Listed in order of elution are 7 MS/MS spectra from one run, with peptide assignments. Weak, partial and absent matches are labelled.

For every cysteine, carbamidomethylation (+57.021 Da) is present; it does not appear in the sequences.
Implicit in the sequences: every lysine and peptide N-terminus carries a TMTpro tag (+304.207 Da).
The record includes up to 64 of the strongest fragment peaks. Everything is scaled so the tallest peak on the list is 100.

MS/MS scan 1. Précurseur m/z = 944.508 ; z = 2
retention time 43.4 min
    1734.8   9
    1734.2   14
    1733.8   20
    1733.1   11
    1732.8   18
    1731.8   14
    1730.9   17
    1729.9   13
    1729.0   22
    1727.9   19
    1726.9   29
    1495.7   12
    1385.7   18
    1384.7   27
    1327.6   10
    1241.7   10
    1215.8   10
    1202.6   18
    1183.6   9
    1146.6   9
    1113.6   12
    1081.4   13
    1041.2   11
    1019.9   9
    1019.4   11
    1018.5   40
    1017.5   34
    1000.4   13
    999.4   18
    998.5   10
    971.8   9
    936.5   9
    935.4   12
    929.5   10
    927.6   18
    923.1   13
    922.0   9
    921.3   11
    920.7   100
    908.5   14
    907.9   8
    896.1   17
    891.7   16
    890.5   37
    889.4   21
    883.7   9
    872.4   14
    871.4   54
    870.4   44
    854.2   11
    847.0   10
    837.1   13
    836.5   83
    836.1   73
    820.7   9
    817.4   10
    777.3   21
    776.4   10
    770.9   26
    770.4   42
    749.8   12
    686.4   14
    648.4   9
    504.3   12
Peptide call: AQGSGALGAPSPGSGAAAR as its M+1 isotope, probability 70%
Assignments: 686.4 -> y8, 870.4 -> y10, 998.5 -> y12, 504.3 -> b2, 648.4 -> b4, 776.4 -> b6, 889.4 -> b7, 1017.5 -> b9, 871.4 -> b7-H2O, 929.5 -> b8-NH3, 999.4 -> b9-H2O, 1183.6 -> b11-H2O

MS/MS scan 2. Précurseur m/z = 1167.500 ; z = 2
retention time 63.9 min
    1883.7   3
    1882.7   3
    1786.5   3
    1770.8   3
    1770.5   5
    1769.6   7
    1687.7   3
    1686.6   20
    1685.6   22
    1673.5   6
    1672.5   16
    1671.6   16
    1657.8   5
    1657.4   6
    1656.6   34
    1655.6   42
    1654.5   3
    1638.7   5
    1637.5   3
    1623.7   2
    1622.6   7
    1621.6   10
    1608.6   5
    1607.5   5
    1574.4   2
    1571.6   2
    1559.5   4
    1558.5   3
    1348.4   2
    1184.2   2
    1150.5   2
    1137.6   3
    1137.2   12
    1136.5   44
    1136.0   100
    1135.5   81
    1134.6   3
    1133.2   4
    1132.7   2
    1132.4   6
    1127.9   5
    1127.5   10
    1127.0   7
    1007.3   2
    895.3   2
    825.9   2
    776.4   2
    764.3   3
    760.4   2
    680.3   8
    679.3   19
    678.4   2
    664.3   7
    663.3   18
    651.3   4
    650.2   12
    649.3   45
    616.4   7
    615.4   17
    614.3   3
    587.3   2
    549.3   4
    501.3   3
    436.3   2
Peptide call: M[+15.9949]LNPPNYCEMDGQCER, probability 99%
Monoisotopic mass: 2332.9869 Da
Bonds covered: 8 of 15
From protein: WAP four-disulfide core domain protein 5 (SLPI, A0A5F7ZQ54)
Organism: Macaca mulatta
Assignments: 649.3 -> y5, 764.3 -> y6, 895.3 -> y7, 1558.5 -> y12, 1655.6 -> y13, 1769.6 -> y14, 1882.7 -> y15, 679.3 -> b3, 776.4 -> b4, 1150.5 -> b7, 1685.6 -> b11, 1007.3 -> y8-NH3, 1637.5 -> y13-H2O, 1132.4 -> b7-H2O, 650.2 -> y5 13C, 680.3 -> b3 13C, 1656.6 -> y13 13C, 1686.6 -> b11 13C, 1770.5 -> y14 13C, 1883.7 -> y15 13C

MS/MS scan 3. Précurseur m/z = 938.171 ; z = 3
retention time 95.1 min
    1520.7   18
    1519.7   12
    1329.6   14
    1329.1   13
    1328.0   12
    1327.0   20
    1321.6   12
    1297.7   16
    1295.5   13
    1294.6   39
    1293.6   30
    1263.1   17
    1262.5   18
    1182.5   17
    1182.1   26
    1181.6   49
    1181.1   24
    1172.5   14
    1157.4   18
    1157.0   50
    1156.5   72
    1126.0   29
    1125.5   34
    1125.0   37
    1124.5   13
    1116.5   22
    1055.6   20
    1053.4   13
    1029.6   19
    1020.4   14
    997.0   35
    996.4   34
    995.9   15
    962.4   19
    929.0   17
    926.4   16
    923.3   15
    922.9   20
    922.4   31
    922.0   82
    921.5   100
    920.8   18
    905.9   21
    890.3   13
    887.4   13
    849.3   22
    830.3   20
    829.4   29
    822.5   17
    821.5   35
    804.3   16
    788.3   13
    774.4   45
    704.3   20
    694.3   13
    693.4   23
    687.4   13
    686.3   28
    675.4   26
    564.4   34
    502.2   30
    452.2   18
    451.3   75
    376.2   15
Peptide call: APQETYADIGGLDNQIQEIK as its M+1 isotope, probability 40% or APQETYADIGGLDN[+0.9840]QIQEIK, probability 25% or APQETYADIGGLDNQIQ[+0.9840]EIK, probability 10% or APQETYADIGGLDNQ[+0.9840]IQEIK, probability 10%
Assignments, assuming the first: 451.3 -> y1, 564.4 -> y2, 693.4 -> y3, 821.5 -> y4, 376.2 -> b1, 1293.6 -> b9, 704.3 -> b11++, 1520.7 -> b12, 996.4 -> b16++, 1125.0 -> b18++, 1181.6 -> b19++, 675.4 -> y3-H2O, 452.2 -> y1 13C, 694.3 -> y3 13C, 822.5 -> y4 13C

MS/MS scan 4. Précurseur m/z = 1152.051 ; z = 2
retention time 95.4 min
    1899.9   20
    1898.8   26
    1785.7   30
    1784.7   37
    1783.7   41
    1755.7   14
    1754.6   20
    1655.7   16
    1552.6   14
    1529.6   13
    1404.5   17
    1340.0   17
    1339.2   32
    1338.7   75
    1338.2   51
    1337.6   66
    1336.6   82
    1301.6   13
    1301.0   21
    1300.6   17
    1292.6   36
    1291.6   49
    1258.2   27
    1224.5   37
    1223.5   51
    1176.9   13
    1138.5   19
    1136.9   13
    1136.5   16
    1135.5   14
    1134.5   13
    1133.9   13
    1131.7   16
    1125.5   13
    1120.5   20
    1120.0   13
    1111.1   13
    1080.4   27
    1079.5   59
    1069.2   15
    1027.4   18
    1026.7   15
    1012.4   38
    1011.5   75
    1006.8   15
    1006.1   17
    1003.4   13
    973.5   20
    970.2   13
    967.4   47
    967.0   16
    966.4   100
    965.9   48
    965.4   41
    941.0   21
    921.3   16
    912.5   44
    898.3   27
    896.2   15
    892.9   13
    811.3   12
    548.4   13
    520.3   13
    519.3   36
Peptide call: VDACTDLPDISYASWER as its M+1 isotope, probability 99%
Monoisotopic mass: 2301.0908 Da
Bonds covered: 8 of 16
From protein: Complement component 4 binding protein alpha (C4BPA, A0A1D5Q9A4)
Organism: Macaca mulatta
Assignments: 811.3 -> y6, 898.3 -> y7, 1011.5 -> y8, 1223.5 -> y10, 1336.6 -> y11, 1552.6 -> y13, 1783.7 -> y15, 892.9 -> y15++, 1898.8 -> y16, 519.3 -> b2, 966.4 -> b6, 1079.5 -> b7, 1291.6 -> b9, 1404.5 -> b10, 941.0 -> y16-H2O++, 520.3 -> b2 13C, 1012.4 -> y8 13C, 1080.4 -> b7 13C, 1224.5 -> y10 13C, 1292.6 -> b9 13C, 1337.6 -> y11 13C, 1784.7 -> y15 13C, 1899.9 -> y16 13C

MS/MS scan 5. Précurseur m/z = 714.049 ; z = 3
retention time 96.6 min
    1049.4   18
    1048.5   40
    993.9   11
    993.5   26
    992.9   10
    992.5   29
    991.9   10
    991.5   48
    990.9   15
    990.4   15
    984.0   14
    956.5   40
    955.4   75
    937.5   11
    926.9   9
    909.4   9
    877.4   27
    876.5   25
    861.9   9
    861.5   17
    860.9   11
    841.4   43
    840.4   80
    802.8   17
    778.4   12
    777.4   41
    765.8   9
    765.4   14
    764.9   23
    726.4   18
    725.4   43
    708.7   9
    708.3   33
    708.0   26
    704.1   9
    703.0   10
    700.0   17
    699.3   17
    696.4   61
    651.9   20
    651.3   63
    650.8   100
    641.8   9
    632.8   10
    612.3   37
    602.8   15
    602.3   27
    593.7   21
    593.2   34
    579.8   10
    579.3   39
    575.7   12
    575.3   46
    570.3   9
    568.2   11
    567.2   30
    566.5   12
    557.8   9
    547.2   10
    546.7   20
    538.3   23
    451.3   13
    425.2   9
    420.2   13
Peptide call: DFPLVDGHN[+0.9840]DLPQVLR, probability 98%
Monoisotopic mass: 2139.1285 Da
Bonds covered: 13 of 15
Assignments: 612.3 -> y5, 725.4 -> y6, 840.4 -> y7, 955.4 -> y8, 546.7 -> y9++, 575.3 -> y10++, 632.8 -> y11++, 860.9 -> y15++, 420.2 -> b1, 567.2 -> b2, 777.4 -> b4, 876.5 -> b5, 991.5 -> b6, 1048.5 -> b7, 593.2 -> b8++, 650.8 -> b9++, 764.9 -> b11++, 877.4 -> b13++, 926.9 -> b14++, 984.0 -> b15++, 568.2 -> b2 13C, 726.4 -> y6 13C, 778.4 -> b4 13C, 841.4 -> y7 13C, 956.5 -> y8 13C, 1049.4 -> b7 13C

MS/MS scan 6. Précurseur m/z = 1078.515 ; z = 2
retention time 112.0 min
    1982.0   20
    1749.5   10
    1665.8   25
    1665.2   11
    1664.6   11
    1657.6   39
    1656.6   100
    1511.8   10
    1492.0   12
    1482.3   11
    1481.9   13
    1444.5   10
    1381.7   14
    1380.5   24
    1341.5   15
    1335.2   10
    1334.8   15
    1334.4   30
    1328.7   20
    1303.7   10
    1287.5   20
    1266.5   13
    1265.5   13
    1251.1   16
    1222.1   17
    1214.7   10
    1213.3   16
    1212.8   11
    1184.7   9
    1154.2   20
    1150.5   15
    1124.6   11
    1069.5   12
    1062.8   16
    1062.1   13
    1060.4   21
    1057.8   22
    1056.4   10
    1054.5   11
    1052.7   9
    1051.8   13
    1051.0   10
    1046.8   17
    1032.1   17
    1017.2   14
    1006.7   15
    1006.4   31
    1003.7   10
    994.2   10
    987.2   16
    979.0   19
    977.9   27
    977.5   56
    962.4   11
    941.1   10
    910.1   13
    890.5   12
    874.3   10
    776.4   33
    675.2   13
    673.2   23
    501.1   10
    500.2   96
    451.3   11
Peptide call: LGWDDDYWSVDPLDR, probability 85%
Monoisotopic mass: 2155.0183 Da
Bonds covered: 6 of 14
Assignments: 500.2 -> y4, 987.2 -> y8, 1150.5 -> y9, 1265.5 -> y10, 1380.5 -> y11, 776.4 -> b4, 1006.4 -> b6, 1656.6 -> b11, 1982.0 -> b14, 1664.6 -> y13-NH3, 1069.5 -> parent-H2O++, 501.1 -> y4 13C, 1266.5 -> y10 13C, 1381.7 -> y11 13C, 1657.6 -> b11 13C

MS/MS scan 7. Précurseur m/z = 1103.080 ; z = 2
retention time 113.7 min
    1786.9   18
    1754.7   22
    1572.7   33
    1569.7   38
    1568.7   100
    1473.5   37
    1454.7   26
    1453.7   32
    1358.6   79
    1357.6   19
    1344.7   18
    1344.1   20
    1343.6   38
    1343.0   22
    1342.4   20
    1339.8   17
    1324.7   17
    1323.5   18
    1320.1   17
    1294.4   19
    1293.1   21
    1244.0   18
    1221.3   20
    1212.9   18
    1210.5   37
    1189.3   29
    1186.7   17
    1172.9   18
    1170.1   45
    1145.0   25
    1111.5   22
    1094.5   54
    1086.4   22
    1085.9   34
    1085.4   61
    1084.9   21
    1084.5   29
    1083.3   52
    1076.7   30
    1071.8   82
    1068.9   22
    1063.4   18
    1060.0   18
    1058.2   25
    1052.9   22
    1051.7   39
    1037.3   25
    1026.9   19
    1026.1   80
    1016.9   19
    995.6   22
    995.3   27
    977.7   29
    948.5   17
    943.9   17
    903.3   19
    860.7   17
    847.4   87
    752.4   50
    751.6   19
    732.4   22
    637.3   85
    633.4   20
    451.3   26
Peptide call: NLTVDTYVNEN[+0.9840]GEK, probability 99%
Monoisotopic mass: 2204.1458 Da
Bonds covered: 11 of 13
Assignments: 451.3 -> y1, 637.3 -> y3, 752.4 -> y4, 995.3 -> y6, 1358.6 -> y9, 1473.5 -> y10, 1572.7 -> y11, 1786.9 -> y13, 633.4 -> b3, 732.4 -> b4, 847.4 -> b5, 948.5 -> b6, 1111.5 -> b7, 1210.5 -> b8, 1324.7 -> b9, 1453.7 -> b10, 1568.7 -> b11, 1754.7 -> b13, 1454.7 -> b10 13C, 1569.7 -> b11 13C

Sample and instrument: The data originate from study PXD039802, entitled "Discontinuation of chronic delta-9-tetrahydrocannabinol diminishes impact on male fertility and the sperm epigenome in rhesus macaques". Material from Macaca mulatta was analysed. Experimental condition: run type: fraction series; material: seminal fluid; mixed conditions: pre-THC, moderate THC, heavy THC and post-discontinuation samples plus pooled reference. The digesting enzyme was trypsin. Acquisition was done on Orbitrap Fusion. Expect fragment mass errors of up to 0.5 m/z.